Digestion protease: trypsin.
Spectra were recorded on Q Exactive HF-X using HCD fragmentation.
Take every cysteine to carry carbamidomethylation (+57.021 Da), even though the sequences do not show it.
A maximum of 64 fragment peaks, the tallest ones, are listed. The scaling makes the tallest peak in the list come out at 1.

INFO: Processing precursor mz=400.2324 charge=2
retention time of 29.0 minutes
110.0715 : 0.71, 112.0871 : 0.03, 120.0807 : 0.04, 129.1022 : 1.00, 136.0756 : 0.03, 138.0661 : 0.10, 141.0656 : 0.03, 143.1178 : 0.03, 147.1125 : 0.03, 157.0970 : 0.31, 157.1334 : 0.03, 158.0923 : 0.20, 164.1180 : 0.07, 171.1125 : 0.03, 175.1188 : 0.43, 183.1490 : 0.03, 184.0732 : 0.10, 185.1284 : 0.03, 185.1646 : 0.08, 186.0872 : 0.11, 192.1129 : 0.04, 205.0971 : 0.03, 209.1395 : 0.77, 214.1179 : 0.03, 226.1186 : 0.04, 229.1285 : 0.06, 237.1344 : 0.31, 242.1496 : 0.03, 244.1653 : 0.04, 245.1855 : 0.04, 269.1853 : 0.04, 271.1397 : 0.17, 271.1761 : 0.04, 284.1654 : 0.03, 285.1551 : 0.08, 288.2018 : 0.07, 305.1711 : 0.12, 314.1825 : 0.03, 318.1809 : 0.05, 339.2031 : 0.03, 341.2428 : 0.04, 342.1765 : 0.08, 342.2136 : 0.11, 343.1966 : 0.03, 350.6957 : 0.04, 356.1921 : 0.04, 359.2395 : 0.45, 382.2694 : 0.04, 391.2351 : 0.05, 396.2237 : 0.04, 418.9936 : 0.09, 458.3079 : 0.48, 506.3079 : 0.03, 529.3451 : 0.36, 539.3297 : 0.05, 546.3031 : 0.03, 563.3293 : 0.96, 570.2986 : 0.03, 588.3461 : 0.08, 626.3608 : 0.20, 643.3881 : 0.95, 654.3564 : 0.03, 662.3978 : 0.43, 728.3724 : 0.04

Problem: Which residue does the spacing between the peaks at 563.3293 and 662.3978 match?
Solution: The spacing of 99.0685 matches valine (V), whose residue mass is 99.0684.

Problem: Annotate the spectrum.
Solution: 175.12 -> y_1 +R, 359.24 -> y_3 +LA, 506.31 -> y_4 +F, 563.33 -> y_5 +G, 662.40 -> y_6 +V, 237.13 -> b_2 +HV, 158.09 -> y_1-NH3, 229.13 -> y_2-NH3, 342.21 -> y_3-NH3, 546.30 -> y_5-NH3, 209.14 -> a_2, 129.10 -> internal-VG-CO, 157.10 -> internal-VG, 157.13 -> internal-LA-CO, 185.13 -> internal-LA, 205.10 -> internal-GF, 318.18 -> internal-GFL, 110.07 -> immonium H, 112.09 -> immonium R-NH3, 120.08 -> immonium F

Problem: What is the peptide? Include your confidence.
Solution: HVGFLAR
Posterior probability: 0.98

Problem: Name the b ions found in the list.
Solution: b2.

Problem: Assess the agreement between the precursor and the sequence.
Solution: Calculated m/z 400.2323 implies an error of +0.2 ppm.

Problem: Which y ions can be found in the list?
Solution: y1, y3, y4, y5 and y6.

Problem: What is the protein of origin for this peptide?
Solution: Inner nuclear membrane protein MAN1 (A0A0F7SVX5), residues 579 to 585.